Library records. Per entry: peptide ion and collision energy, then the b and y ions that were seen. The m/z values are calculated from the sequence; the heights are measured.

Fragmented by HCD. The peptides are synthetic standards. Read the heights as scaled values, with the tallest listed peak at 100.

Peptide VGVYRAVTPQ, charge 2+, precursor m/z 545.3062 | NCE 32
(147.076 21) (y1)
(157.097 4) (b2)
(244.129 100) (y2)
(256.166 2) (b3)
(323.687 1) (b6^2)
(345.177 12) (y3)
(373.221 1) (b7^2)
(419.229 1) (b4)
(423.745 1) (b8^2)
(472.272 1) (b9^2)
(575.330 5) (b5)
(646.367 7) (b6)
(671.383 3) (y6)
(745.436 19) (b7)
(834.447 12) (y7)
(846.483 55) (b8)
(933.515 4) (y8)
(990.537 11) (y9)

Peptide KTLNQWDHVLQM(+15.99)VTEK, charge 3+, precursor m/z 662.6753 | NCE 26
(147.113 13) (y1)
(230.150 3) (b2)
(276.155 5) (y2)
(377.203 9) (y3)
(476.271 3) (y4)
(512.254 60) (b8^2)
(550.792 19) (y9^2)
(561.788 57) (b9^2)
(618.330 19) (b10^2)
(623.307 6) (y5)
(682.359 11) (b11^2)
(701.345 5) (y11^2)
(751.365 16) (y6)
(755.877 10) (b12^2)
(805.411 10) (b13^2)
(822.396 18) (y13^2)
(855.935 3) (b14^2)
(864.450 56) (y7)
(878.938 42) (y14^2)
(886.442 21) (b7)
(920.457 16) (b15^2)
(929.462 100) (y15^2)
(963.518 17) (y8)
(1023.501 5) (b8)
(1100.577 4) (y9)

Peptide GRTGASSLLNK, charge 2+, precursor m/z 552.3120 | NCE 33
(147.113 39) (y1)
(214.130 5) (b2)
(261.156 80) (y2)
(309.154 4) (b7^2)
(315.178 2) (b3)
(365.696 6) (b8^2)
(372.199 1) (b4)
(374.240 17) (y3)
(422.238 2) (b9^2)
(443.236 4) (b5)
(445.751 1) (y9^2)
(479.259 1) (b10^2)
(487.324 2) (y4)
(523.801 1) (y10^2)
(530.268 7) (b6)
(574.356 2) (y5)
(617.300 57) (b7)
(661.388 2) (y6)
(730.384 100) (b8)
(732.425 1) (y7)
(789.446 3) (y8)
(843.468 62) (b9)
(890.494 4) (y9)
(957.511 25) (b10)

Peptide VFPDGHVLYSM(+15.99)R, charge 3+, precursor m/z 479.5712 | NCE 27
(175.119 3) (y1)
(247.144 14) (b2)
(322.154 1) (y2)
(409.186 6) (y3)
(461.234 4) (y7^2)
(489.745 12) (y8^2)
(547.258 9) (y9^2)
(572.250 13) (y4)
(595.785 100) (y10^2)
(653.304 1) (b6)
(669.319 6) (y11^2)
(685.334 16) (y5)
(784.402 9) (y6)
(921.461 1) (y7)
(978.483 2) (y8)
(1093.510 1) (y9)

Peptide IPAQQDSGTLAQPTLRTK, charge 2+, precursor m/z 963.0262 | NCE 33
(147.113 1) (y1)
(211.144 15) (b2)
(282.181 9) (b3)
(404.262 11) (y3)
(410.240 12) (b4)
(517.346 4) (y4)
(538.298 8) (b5)
(618.393 4) (y5)
(653.325 11) (b6)
(715.446 100) (y6)
(740.357 3) (b7)
(758.410 5) (y14^2)
(822.439 12) (y15^2)
(839.450 2) (b16^2)
(843.505 27) (y7)
(857.958 11) (y16^2)
(889.973 3) (b17^2)
(898.427 10) (b9)
(906.484 82) (y17^2)
(914.542 38) (y8)
(1011.511 3) (b10)
(1027.626 22) (y9)
(1082.548 3) (b11)
(1128.674 13) (y10)
(1185.695 25) (y11)
(1210.606 4) (b12)
(1272.727 48) (y12)
(1387.754 50) (y13)
(1515.812 38) (y14)
(1643.871 10) (y15)
(1714.908 25) (y16)
(1811.961 2) (y17)

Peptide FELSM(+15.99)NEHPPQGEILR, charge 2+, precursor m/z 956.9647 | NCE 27
(175.119 4) (y1)
(277.118 3) (b2)
(401.287 3) (y3)
(587.351 3) (y5)
(718.851 3) (y12^2)
(762.367 8) (y13^2)
(812.462 7) (y7)
(818.909 13) (y14^2)
(867.355 4) (b7)
(909.515 100) (y8)
(1004.414 44) (b8)
(1046.574 13) (y9)
(1101.467 4) (b9)
(1175.617 3) (y10)
(1738.811 3) (b15)

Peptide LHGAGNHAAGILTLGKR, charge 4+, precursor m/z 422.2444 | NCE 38
(175.119 79) (y1)
(237.163 6) (y4^2)
(251.150 75) (b2)
(303.214 9) (y2)
(308.172 15) (b3)
(344.170 33) (b7^2)
(360.235 100) (y3)
(379.688 30) (b8^2)
(405.219 10) (b13^3)
(415.207 16) (b9^2)
(443.718 66) (b10^2)
(473.319 71) (y4)
(550.273 14) (b6)
(574.367 67) (y5)
(687.451 21) (y6)
(886.428 8) (b10)

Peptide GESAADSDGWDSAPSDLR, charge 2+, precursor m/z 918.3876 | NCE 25
(175.119 6) (y1)
(187.071 6) (b2)
(274.103 9) (b3)
(288.203 22) (y2)
(345.140 11) (b4)
(403.230 3) (y3)
(416.178 12) (b5)
(490.262 3) (y4)
(531.205 11) (b6)
(587.315 100) (y5)
(618.237 6) (b7)
(653.289 1) (y12^2)
(658.352 19) (y6)
(710.802 1) (y13^2)
(733.263 10) (b8)
(745.384 25) (y7)
(746.321 5) (y14^2)
(781.840 4) (y15^2)
(790.285 5) (b9)
(825.356 10) (y16^2)
(860.411 41) (y8)
(889.877 1) (y17^2)
(976.364 10) (b10)
(1046.490 11) (y9)
(1091.391 8) (b11)
(1103.512 28) (y10)
(1178.423 5) (b12)
(1218.539 17) (y11)
(1249.460 18) (b13)
(1305.571 23) (y12)
(1346.513 1) (b14)
(1420.598 27) (y13)
(1433.545 1) (b15)
(1491.635 13) (y14)
(1548.572 3) (b16)
(1562.672 1) (y15)
(1649.704 2) (y16)
(1661.656 1) (b17)